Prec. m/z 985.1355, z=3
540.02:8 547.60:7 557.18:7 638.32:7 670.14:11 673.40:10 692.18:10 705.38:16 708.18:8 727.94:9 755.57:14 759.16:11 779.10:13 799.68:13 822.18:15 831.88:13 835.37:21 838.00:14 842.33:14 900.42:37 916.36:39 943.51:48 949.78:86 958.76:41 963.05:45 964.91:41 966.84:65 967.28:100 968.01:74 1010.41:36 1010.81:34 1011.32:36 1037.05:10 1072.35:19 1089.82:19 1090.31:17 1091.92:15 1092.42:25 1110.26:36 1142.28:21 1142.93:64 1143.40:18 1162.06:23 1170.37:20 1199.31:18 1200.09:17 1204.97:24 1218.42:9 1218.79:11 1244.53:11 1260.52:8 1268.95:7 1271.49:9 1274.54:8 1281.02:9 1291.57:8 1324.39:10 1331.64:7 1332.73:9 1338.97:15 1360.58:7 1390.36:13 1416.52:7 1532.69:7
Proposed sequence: FMDYITYGYMIDNVALMITGTIHDR, probable
Calculated monoisotopic mass: 2952.3860 Da
Error: -0.5 ppm
Bonds covered: 9 of 24
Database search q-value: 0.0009
Protein: V-type proton ATPase subunit d (VMA6, P32366)
Protein's organism: Saccharomyces cerevisiae
Measured neutral mass: 2952.385 Da
Order not fixed by the main ion series: F1-D3, G8-Y9, I11-H23
Interpreted peaks: 835.37: y15^2, 900.42: y16^2, 1010.41: y18^2, 1092.42: y19^2, 1142.93: y20^2, 1199.31: y21^2, 1281.02: y22^2, 557.18: b4, 670.14: b5, 1332.73: b23^2, 1390.36: b24^2, 916.36: b7-H2O

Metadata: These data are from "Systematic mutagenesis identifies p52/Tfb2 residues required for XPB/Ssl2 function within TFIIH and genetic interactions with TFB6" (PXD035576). The sample was prepared from Saccharomyces cerevisiae. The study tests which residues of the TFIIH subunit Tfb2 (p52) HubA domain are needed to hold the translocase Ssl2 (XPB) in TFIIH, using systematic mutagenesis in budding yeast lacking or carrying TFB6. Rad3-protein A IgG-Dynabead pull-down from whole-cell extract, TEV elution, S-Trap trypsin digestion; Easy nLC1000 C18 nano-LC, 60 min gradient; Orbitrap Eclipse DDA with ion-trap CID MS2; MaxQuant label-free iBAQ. Experimental condition: material: Rad3-protein A immunoprecipitate (TFIIH) from whole-cell extract; medium: CSM minus leucine; extract: IgG pull-down, TEV elution, trypsin digest. Protease: trypsin. Tandem mass spectra were obtained on Orbitrap Eclipse. Fragment tolerance: 0.5 m/z.